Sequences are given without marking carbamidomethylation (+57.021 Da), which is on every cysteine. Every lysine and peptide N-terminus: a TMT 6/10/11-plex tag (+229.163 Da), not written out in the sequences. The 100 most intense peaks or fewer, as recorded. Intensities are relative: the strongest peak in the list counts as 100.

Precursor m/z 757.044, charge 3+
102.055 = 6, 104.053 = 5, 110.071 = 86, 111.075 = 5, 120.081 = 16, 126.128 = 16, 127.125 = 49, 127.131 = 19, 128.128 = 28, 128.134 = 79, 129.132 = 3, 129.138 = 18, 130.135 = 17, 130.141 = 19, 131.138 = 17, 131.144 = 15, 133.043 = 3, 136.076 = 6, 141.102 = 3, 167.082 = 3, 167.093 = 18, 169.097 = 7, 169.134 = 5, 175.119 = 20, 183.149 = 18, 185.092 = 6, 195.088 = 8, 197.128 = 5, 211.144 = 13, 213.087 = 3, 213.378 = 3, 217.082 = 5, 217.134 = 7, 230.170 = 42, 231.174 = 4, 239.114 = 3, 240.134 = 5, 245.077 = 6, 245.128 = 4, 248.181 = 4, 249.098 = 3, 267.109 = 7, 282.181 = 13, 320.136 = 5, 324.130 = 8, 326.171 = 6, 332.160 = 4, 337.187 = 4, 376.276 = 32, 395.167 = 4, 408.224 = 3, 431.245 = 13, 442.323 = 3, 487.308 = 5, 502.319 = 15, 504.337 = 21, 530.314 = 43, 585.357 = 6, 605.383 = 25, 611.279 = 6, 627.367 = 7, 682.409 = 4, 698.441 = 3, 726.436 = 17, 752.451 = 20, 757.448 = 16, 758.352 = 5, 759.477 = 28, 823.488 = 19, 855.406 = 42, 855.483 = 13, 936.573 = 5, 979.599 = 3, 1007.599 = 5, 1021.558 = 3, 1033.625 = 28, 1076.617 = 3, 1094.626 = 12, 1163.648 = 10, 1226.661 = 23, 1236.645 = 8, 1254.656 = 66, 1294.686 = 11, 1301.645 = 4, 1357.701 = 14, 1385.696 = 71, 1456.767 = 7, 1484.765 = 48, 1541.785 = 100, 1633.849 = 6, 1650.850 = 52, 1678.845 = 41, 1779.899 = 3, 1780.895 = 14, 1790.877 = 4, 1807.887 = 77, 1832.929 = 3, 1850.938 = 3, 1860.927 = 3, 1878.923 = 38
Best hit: SNVPVETTDEIPFSFSDR (prob. 0.90)
Matched intensity: 32%
Cleavages seen: 9 of 17
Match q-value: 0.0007
Source protein: Mucosa-associated lymphoid tissue lymphoma translocation protein 1 (MALT1, Q9UDY8)
Matched peaks:
- y1, 175.119
- y5, 611.279
- y7, 855.406
- b2, 431.245
- b3, 530.314
- b4, 627.367
- b5, 726.436
- b6, 855.483
- b10, 1301.645
- a3, 502.319
- a5, 698.441
- immonium E, 102.055
- immonium F, 120.081
- whole tag, 230.170
- reporter ion, 126.128
- reporter ion, 127.125
- reporter ion, 127.131
- reporter ion, 128.128
- reporter ion, 128.134
- reporter ion, 129.132
- reporter ion, 129.138
- reporter ion, 130.135
- reporter ion, 130.141
- reporter ion, 131.138
- reporter ion, 131.144
- whole tag iso1, 231.174

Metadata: Sample species: Homo sapiens. Digested with trypsin. Acquisition instrument: Q Exactive HF-X. Processing: isotope clusters collapsed and converted to charge 1; other peaks left as measured.